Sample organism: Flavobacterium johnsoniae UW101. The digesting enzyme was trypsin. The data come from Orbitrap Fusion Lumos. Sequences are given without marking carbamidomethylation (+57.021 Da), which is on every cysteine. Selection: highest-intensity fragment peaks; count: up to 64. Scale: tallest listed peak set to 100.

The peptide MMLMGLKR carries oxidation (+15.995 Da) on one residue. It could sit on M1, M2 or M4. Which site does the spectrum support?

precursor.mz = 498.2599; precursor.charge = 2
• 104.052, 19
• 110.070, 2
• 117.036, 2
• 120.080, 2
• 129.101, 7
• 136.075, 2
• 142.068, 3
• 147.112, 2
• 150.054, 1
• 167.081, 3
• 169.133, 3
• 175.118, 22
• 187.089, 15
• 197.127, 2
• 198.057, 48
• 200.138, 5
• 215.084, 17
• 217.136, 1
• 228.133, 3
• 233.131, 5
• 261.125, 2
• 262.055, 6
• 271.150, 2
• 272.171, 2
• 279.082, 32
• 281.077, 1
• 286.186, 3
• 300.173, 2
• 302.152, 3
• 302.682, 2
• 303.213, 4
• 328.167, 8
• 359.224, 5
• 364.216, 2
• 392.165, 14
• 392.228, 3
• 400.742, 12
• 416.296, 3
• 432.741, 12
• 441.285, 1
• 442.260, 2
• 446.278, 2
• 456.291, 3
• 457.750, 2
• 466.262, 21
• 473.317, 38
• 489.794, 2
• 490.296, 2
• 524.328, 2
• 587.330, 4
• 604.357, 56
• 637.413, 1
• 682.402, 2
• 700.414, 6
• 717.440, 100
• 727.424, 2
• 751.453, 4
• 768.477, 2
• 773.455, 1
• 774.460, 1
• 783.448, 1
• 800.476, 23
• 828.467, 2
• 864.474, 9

The modification sits at M2, so the peptide is MM[+15.9949]LMGLKR. There is a fit between y7^2 at 432.741 and y7 at 864.474 and M2, and none between y7^2 at 432.741 and y7 at 864.474 and M1. The site that agrees with b2 at 279.082, y5 at 604.357 and y6 at 717.440 is M2 and not M4.

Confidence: confident
Peak identities:
m/z 175.118: y1
m/z 303.213: y2
m/z 416.296: y3
m/z 473.317: y4
m/z 604.357: y5
m/z 302.682: y5^2
m/z 717.440: y6
m/z 359.224: y6^2
m/z 864.474: y7
m/z 432.741: y7^2
m/z 279.082: b2
m/z 392.165: b3
m/z 286.186: y2-NH3
m/z 456.291: y4-NH3
m/z 587.330: y5-NH3
m/z 700.414: y6-NH3
m/z 800.476: y7-CH4SO
m/z 400.742: y7-CH4SO^2
m/z 215.084: b2-CH4SO
m/z 328.167: b3-CH4SO
m/z 466.262: prec-CH4SO^2
m/z 233.131: internal-M[+15.9949]L-CO
m/z 261.125: internal-M[+15.9949]L
m/z 302.152: internal-LMG
m/z 104.052: M immonium